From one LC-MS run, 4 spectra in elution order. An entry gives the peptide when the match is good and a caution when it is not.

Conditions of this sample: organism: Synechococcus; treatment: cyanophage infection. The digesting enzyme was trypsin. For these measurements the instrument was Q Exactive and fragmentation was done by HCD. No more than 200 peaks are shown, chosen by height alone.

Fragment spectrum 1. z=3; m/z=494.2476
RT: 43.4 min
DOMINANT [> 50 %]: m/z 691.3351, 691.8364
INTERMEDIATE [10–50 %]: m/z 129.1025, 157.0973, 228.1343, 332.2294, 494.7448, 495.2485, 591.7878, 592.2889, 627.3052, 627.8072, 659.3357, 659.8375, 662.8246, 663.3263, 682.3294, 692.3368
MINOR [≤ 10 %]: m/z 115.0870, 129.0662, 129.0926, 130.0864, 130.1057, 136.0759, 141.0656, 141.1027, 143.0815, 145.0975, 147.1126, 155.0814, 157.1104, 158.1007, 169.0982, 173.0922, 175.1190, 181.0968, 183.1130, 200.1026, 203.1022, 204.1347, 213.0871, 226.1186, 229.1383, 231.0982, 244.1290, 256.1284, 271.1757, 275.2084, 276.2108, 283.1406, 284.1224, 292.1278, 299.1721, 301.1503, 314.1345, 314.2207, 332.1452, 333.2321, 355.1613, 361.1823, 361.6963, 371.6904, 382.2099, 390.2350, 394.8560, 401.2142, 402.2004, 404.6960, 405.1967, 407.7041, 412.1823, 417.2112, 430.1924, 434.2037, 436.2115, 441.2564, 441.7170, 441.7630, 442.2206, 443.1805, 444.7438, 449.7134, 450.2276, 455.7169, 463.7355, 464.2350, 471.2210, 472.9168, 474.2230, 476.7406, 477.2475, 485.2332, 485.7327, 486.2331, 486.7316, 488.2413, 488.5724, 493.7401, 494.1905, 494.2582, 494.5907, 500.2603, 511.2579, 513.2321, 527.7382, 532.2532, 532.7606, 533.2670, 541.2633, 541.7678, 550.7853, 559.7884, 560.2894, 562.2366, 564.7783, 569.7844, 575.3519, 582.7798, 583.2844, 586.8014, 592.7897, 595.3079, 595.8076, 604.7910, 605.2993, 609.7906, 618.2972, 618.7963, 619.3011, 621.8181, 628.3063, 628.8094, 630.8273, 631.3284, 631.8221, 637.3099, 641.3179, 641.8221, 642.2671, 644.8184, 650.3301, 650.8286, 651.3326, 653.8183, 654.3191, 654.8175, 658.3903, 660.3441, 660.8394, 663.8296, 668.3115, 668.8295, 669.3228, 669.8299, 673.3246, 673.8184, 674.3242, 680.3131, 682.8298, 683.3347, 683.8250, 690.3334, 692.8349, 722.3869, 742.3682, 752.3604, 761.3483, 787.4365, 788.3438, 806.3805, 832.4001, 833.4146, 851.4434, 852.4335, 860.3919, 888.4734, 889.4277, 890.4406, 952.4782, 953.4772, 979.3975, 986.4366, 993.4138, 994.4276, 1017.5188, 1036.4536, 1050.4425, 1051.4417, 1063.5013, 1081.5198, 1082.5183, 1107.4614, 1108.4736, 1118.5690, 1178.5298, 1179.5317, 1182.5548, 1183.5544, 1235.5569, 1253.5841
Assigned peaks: y1 (147.1126); y2 (275.2084); y3 (390.2350); y4 (575.3519); y5 (722.3869); y5++ (361.6963); y7 (952.4782); y7++ (476.7406); y8 (1081.5198); y8++ (541.2633); y9++ (591.7878); y10++ (627.3052); y11++ (662.8246); y11+++ (442.2206); y12++ (691.3351); b2 (157.0973); b3 (228.1343); b4 (299.1721); y1-NH3 (130.0864); y5-CH4SO (658.3903); y6-CH4SO (787.4365); y6-H2O (833.4146); y6-H2O++ (417.2112); y7-CH4SO (888.4734); y7-CH4SO++ (444.7438); y8-CH4SO (1017.5188); y8-H2O (1063.5013); y8-H2O++ (532.2532); y9-CH4SO (1118.5690); y9-CH4SO++ (559.7884); y9-H2O++ (582.7798); y10-CH4SO++ (595.3079); y10-H2O++ (618.2972); y10-NH3++ (618.7963); y11-CH4SO++ (630.8273); y11-H2O++ (653.8183); y12-CH4SO++ (659.3357); y12-H2O++ (682.3294); b5-H2O (382.2099); a2 (129.1025); a4 (271.1757); precursor-CH4SO+++ (472.9168); precursor-H2O+++ (488.2413); int AA-CO (115.0870); int GA (129.0662); int AA (143.0815); int AT-CO (145.0975); int AT-H2O (155.0814); int AT (173.0922); int GAA (200.1026); int TE-CO (203.1022); int TE-H2O (213.0871); int TE (231.0982); int DK (244.1290); int K[+57.0215]D (301.1503); int TET-H2O (314.1345); int TET (332.1452); a2 isotope (130.1057); b2 isotope (158.1007); b3 isotope (229.1383); y2 isotope (276.2108); precursor-H2O+++ isotope (488.5724); y8++ isotope (541.7678); y9-CH4SO++ isotope (560.2894); y9-H2O++ isotope (583.2844); y9++ isotope (592.2889); y9++ 2nd isotope (592.7897); y10-CH4SO++ isotope (595.8076); y10-NH3++ isotope (619.3011); y10++ isotope (627.8072); y10++ 2nd isotope (628.3063); y10++ 3rd isotope (628.8094); y11-CH4SO++ isotope (631.3284); y11-H2O++ isotope (654.3191); y11-H2O++ 2nd isotope (654.8175); y12-CH4SO++ isotope (659.8375); y12-CH4SO++ 2nd isotope (660.3441); y11++ isotope (663.3263); y11++ 2nd isotope (663.8296); y12-H2O++ isotope (682.8298); y12-H2O++ 2nd isotope (683.3347); y12++ isotope (691.8364); y12++ 2nd isotope (692.3368); y12++ 3rd isotope (692.8349); y7 isotope (953.4772); y8 isotope (1082.5183)
Best match: VGAATETEM[+15.9949]K[+57.0215]DKK (doubtful); or VGAATETEM[+15.9949]KDK[+57.0215]K (doubtful); or VGAATETEM[+15.9949]KD[+57.0215]KK (doubtful)
Positional isomers that this scan does not fully resolve.
Neutral mass: 1479.721 Da

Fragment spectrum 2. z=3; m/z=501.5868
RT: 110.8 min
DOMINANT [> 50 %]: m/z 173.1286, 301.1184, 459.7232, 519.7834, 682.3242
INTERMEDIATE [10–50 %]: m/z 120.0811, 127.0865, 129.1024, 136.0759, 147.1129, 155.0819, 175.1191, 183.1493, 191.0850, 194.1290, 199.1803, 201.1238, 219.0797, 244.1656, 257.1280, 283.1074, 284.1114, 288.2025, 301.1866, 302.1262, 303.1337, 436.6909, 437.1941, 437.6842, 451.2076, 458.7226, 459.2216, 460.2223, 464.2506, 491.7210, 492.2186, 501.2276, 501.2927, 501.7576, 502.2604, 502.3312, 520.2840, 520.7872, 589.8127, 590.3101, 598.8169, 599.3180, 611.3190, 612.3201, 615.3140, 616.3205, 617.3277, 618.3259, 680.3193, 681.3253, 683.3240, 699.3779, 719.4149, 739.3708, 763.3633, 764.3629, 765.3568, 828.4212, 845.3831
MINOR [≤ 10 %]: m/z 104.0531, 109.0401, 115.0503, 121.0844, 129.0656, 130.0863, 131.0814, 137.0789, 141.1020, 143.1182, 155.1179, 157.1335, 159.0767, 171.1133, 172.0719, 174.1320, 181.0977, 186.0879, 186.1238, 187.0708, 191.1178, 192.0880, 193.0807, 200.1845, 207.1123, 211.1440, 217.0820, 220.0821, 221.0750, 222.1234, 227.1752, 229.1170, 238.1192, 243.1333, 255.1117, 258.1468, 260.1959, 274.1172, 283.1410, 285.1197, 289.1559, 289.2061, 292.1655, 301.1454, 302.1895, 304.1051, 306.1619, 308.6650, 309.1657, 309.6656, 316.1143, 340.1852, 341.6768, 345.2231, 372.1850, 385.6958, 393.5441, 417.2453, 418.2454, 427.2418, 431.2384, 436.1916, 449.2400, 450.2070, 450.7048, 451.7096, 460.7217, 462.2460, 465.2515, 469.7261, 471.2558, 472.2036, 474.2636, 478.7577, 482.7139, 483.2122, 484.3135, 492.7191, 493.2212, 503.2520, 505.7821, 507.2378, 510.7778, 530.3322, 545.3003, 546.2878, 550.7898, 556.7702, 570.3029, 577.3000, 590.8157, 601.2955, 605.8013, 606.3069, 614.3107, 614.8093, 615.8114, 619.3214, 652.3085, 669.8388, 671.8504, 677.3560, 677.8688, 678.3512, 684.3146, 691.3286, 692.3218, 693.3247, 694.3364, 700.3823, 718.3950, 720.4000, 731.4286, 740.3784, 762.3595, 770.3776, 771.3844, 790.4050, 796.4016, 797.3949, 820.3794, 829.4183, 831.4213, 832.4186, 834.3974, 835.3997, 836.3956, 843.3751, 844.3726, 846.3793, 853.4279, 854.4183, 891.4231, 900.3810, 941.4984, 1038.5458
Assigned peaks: y1 (147.1129); y2 (244.1656); y3 (301.1866); y4 (464.2506); y5 (611.3190); y5++ (306.1619); y7 (739.3708); y8 (796.4016); y9 (853.4279); y13++ (669.8388); b2 (292.1655); b7 (763.3633); b8 (820.3794); b9 (891.4231); y1-H2O (129.1024); y1-NH3 (130.0863); b4-NH3 (503.2520); F immonium (120.0811); Y immonium (136.0759); F immonium isotope (121.0844); Y immonium isotope (137.0789); y3 isotope (302.1895); y4 isotope (465.2515); y5 isotope (612.3201); y7 isotope (740.3784); b7 isotope (764.3629)
Best match: YKIDEGGGAFYGPK picked at isotope +1 (confident)
Cleavages seen: 11 of 13
Neutral mass: 1501.739 Da (M+1 peak)

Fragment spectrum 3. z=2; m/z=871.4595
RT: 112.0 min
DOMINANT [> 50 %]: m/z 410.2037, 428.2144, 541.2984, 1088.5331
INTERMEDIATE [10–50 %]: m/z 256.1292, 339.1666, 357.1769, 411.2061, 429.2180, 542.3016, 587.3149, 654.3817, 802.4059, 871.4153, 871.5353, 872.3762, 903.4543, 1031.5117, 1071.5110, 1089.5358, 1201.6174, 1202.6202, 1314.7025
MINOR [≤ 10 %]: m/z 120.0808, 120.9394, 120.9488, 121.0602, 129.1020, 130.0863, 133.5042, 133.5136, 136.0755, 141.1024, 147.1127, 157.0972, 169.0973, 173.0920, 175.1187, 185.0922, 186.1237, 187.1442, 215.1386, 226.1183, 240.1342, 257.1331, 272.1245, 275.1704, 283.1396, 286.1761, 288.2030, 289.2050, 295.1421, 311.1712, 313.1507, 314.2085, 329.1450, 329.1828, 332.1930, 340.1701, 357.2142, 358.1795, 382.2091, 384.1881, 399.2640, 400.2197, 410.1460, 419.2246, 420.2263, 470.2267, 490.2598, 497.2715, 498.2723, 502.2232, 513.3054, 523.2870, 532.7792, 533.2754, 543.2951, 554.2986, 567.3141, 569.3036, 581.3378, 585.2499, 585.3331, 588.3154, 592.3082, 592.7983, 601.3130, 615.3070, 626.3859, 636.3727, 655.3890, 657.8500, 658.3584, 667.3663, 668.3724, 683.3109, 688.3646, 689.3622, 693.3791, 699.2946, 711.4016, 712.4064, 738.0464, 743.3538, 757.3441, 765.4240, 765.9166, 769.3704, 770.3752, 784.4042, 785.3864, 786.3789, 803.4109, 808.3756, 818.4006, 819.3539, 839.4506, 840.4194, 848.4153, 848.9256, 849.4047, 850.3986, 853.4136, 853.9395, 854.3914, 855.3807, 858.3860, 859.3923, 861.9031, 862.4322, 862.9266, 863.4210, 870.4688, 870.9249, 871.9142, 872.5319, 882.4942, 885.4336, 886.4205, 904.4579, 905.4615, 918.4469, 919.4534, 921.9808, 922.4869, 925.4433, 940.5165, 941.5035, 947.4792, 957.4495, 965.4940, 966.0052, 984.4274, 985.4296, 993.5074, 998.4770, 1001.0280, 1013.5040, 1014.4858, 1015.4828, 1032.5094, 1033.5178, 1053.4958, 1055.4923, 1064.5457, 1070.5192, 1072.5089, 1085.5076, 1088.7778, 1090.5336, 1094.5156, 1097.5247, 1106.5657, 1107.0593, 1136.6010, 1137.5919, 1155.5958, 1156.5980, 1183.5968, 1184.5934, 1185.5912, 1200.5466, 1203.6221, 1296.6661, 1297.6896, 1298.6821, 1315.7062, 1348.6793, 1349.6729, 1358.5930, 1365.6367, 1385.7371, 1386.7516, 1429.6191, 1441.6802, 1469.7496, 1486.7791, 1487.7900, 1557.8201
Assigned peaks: y1 (147.1127); y3 (275.1704); y4 (332.1930); y5 (419.2246); y6 (490.2598); y7 (587.3149); y8 (688.3646); y9 (802.4059); y10 (903.4543); y11 (1031.5117); y12 (1088.5331); y13 (1201.6174); y13++ (601.3130); y14 (1314.7025); y14++ (657.8500); y15 (1385.7371); y15++ (693.3791); y16 (1486.7791); y17 (1557.8201); b2 (185.0922); b3 (256.1292); b4 (357.1769); b5 (428.2144); b6 (541.2984); b7 (654.3817); b8 (711.4016); b10 (940.5165); b12 (1155.5958); y1-H2O (129.1020); y1-NH3 (130.0863); y7-H2O (569.3036); y9-NH3 (785.3864); y10-NH3 (886.4205); y11-H2O (1013.5040); y11-NH3 (1014.4858); y12-H2O (1070.5192); y12-NH3 (1071.5110); y13-H2O (1183.5968); y13-NH3 (1184.5934); y13-H2O++ (592.3082); y13-NH3++ (592.7983); y16-NH3 (1469.7496); b4-H2O (339.1666); b5-H2O (410.2037); b6-H2O (523.2870); b7-H2O (636.3727); b12-H2O (1137.5919); a2 (157.0972); a4 (329.1828); a5 (400.2197); a6 (513.3054); a7 (626.3859); int PA-CO (141.1024); int PA (169.0973); int AT (173.0920); int TAL (286.1761); int NTP-H2O (295.1421); int NTP (313.1507); int ATAL (357.2142); int NTPA (384.1881); b3 isotope (257.1331); b4-H2O isotope (340.1701); b4 isotope (358.1795); b5-H2O isotope (411.2061); y5 isotope (420.2263); b5 isotope (429.2180); b6 isotope (542.3016); y7 isotope (588.3154); b7 isotope (655.3890); y8 isotope (689.3622); b8 isotope (712.4064); y9 isotope (803.4109); y10 isotope (904.4579); y10 2nd isotope (905.4615); y11-NH3 isotope (1015.4828); y11 isotope (1032.5094); y11 2nd isotope (1033.5178); y12-NH3 isotope (1072.5089); y12 isotope (1089.5358); y12 2nd isotope (1090.5336); b12 isotope (1156.5980); y13-NH3 isotope (1185.5912); y13 isotope (1202.6202); y13 2nd isotope (1203.6221); y14 isotope (1315.7062); y15 isotope (1386.7516); y16 isotope (1487.7900)
Best match: [+26.0157]-SAATALIGQTNTPASGGAK (leaning)
Neutral mass: 1740.904 Da

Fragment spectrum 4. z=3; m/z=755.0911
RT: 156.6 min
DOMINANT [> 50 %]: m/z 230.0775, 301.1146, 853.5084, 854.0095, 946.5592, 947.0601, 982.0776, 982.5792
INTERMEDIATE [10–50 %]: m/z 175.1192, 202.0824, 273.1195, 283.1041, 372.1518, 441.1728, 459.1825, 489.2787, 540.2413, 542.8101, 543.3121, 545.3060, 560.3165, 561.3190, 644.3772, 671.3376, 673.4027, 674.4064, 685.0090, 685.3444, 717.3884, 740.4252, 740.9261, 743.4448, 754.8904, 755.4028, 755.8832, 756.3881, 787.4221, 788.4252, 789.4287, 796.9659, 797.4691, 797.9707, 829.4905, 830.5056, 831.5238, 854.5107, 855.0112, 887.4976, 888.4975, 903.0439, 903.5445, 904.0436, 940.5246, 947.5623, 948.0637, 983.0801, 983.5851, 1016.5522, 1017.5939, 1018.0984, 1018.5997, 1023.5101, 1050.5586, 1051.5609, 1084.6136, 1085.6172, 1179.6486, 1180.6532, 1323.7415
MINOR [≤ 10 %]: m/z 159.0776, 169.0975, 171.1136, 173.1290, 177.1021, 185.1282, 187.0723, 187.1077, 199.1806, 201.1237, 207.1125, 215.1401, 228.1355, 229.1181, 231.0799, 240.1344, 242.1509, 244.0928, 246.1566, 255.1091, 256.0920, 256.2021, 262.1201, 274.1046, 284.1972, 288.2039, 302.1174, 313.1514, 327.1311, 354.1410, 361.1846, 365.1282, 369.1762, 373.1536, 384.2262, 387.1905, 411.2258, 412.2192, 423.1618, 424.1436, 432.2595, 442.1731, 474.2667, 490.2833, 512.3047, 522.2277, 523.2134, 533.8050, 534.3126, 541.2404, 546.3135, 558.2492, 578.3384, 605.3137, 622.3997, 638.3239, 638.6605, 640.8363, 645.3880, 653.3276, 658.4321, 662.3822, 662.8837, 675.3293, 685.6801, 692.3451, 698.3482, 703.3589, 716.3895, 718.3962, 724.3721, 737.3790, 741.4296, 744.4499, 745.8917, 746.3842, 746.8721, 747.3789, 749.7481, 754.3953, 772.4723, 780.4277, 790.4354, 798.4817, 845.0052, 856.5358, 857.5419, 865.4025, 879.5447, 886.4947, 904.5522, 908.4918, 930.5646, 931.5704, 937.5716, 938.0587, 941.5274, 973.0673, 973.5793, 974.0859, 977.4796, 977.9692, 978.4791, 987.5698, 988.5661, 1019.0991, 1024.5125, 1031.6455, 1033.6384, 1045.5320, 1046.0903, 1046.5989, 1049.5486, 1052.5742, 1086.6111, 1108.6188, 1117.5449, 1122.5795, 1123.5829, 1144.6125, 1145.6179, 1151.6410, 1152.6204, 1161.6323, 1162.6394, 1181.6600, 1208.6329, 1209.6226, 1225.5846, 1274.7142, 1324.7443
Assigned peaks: y1 (175.1192); y2 (288.2039); y4 (432.2595); y5 (489.2787); y6 (560.3165); y7 (673.4027); y8 (772.4723); y9 (829.4905); y12 (1084.6136); y12++ (542.8101); y15 (1323.7415); y16++ (740.4252); y17++ (796.9659); y18++ (853.5084); y19++ (903.0439); y20++ (946.5592); y21++ (982.0776); y22++ (1017.5939); b2 (230.0775); b3 (301.1146); b4 (372.1518); b5 (459.1825); b6 (558.2492); b7 (671.3376); b9 (940.5246); b11 (1108.6188); b12 (1179.6486); y12-H2O++ (533.8050); y21-H2O++ (973.0673); b3-H2O (283.1041); b4-H2O (354.1410); b5-H2O (441.1728); b6-H2O (540.2413); b7-H2O (653.3276); b12-H2O (1161.6323); b17-NH3++ (787.4221); a2 (202.0824); a3 (273.1195); int AS (159.0776); int PA (169.0975); int SI-CO (173.1290); int IA (185.1282); int SV (187.1077); int SI (201.1237); int PAA (240.1344); int IAG (242.1509); int VIA (284.1972); int PGTG (313.1514); int PGTGV (412.2192); b2 isotope (231.0799); b3 isotope (302.1174); b4 isotope (373.1536); b5-H2O isotope (442.1731); y5 isotope (490.2833); b6-H2O isotope (541.2404); y12++ isotope (543.3121); y6 isotope (561.3190); y7 isotope (674.4064); y16++ isotope (740.9261); y16++ 2nd isotope (741.4296); y17++ isotope (797.4691); y17++ 2nd isotope (797.9707); y18++ isotope (854.0095); y18++ 2nd isotope (854.5107); y18++ 3rd isotope (855.0112); y19++ isotope (903.5445); y19++ 2nd isotope (904.0436); y19++ 3rd isotope (904.5522); b9 isotope (941.5274); y20++ isotope (947.0601); y20++ 2nd isotope (947.5623); y20++ 3rd isotope (948.0637); y21++ isotope (982.5792); y21++ 2nd isotope (983.0801); y21++ 3rd isotope (983.5851); y22++ isotope (1018.0984); y22++ 2nd isotope (1018.5997); y22++ 3rd isotope (1019.0991); y12 isotope (1085.6172); y12 2nd isotope (1086.6111); b12-H2O isotope (1162.6394); b12 isotope (1180.6532); b12 2nd isotope (1181.6600); y15 isotope (1324.7443)
Best match: [+57.0215]-DGAASVLIRPAAPGTGVIAGGSIR (tentative); or D[+57.0215]GAASVLIRPAAPGTGVIAGGSIR (doubtful)
Positional isomers that this scan does not fully resolve.
Neutral mass: 2262.251 Da